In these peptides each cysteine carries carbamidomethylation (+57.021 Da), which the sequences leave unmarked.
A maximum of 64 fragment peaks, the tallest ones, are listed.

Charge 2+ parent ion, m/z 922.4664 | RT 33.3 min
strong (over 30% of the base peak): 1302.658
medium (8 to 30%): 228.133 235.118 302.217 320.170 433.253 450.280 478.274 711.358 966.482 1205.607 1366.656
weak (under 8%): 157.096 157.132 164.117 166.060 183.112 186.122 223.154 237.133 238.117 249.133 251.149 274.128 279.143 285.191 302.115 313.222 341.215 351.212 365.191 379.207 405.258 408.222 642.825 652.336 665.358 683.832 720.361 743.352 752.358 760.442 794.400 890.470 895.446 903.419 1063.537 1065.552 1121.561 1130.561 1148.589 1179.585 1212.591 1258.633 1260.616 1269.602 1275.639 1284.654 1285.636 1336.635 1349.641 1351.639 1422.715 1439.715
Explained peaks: 157.096 [b2]; 186.122 [y1-NH3]; 228.133 [b3]; 285.191 [y2-NH3]; 302.115 [internal PGM[Oxidation]]; 302.217 [y2]; 313.222 [a4]; 341.215 [b4]; 379.207 [internal GAIH]; 450.280 [a5]; 478.274 [b5]; 665.358 [y5]; 683.832 [y12(2+)]; 720.361 [y13-CH4SO(2+)]; 743.352 [y13-H2O(2+)]; 752.358 [y13(2+)]; 794.400 [y6]; 890.470 [precursor-CH4SO(2+)]; 895.446 [y7]; 966.482 [y8]; 1065.552 [y9]; 1148.589 [y10-CH4SO]; 1179.585 [b12]; 1205.607 [y11-CH4SO]; 1212.591 [y10]; 1269.602 [y11]; 1302.658 [y12-CH4SO]; 1349.641 [y12-NH3]; 1366.656 [y12]; 1439.715 [y13-CH4SO]
Suggested sequence: VGAIHPGM[Oxidation]VATEFSEVR[Dimethyl], probability 0.90
Molecular formula: C81H130N22O25S
Monoisotopic mass: 1842.9298 Da
Error: -6.3 ppm
Intensity explained: 72%
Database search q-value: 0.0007
Protein: Short-chain dehydrogenase/reductase SDR (Fjoh_0713, A5FM21)
Protein positions: 176-192
Species: Flavobacterium johnsoniae
Observed mass: 1842.918 Da
Order not shown by the fragments: V1-G2, F13-E15, V16-R17

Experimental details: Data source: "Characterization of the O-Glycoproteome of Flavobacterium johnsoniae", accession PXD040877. Taxon: Flavobacterium johnsoniae UW101. Recorded for this sample: strain: UW101; material: soluble fraction; extract: SDS-PAGE gel bands, trypsin digest. Protein cleavage by trypsin. Measurements were performed with Orbitrap Fusion Lumos as the instrument.